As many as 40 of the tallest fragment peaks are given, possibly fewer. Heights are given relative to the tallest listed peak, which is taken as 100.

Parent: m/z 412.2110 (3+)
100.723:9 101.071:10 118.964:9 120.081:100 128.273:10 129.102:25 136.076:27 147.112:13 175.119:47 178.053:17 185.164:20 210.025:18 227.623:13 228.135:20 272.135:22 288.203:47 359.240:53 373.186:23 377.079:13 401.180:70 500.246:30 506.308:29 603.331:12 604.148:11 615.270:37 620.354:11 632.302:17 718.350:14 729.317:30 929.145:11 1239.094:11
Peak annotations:
* 120.081 = imm(F)
* 175.119 = y1+
* 272.135 = b2+
* 288.203 = y2+
* 359.240 = y3+
* 373.186 = a3+
* 401.180 = b3+
* 500.246 = b4+
* 506.308 = y4+
* 603.331 = y5-NH3+
* 615.270 = b5+
* 620.354 = y5+
* 718.350 = y6-NH3+
* 729.317 = b6+
Top candidate: RDEVDNFALR (secure)
Monoisotopic mass: 1233.6102 Da
Precursor error: +0.8 ppm
Explained intensity: 67%
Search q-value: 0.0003
Neutral mass: 1233.611 Da
Residues whose order the peaks leave open: R1-D2

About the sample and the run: The proteins were cleaved with trypsin. Setup: Q Exactive, HCD.